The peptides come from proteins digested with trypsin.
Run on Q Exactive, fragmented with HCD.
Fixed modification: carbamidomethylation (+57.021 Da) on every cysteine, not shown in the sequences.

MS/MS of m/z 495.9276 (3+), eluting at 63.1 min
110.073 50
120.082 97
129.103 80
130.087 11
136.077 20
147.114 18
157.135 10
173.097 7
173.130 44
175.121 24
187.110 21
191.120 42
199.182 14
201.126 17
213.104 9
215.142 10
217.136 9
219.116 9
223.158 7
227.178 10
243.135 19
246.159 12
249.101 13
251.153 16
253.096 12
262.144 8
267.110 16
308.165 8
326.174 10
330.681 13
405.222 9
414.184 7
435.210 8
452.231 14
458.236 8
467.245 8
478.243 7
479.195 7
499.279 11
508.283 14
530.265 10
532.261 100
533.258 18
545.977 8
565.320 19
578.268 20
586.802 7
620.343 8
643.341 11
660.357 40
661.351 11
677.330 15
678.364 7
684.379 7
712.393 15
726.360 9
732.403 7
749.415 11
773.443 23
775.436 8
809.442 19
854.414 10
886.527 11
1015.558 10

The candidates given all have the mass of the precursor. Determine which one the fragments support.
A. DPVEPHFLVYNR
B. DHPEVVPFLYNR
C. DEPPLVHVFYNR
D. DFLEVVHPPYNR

B, namely DHPEVVPFLYNR.

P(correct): 99%
Ions assigned:
immonium H: 110.07
immonium F: 120.08
immonium Y: 136.08
y1: 175.12
b2: 253.10
internal PEV-H2O: 308.17
internal PEV: 326.17
y6^2: 405.22
y3-NH3: 435.21
y3: 452.23
b4: 479.20
y4: 565.32
b5: 578.27
b6: 677.33
y5: 712.39
y6: 809.44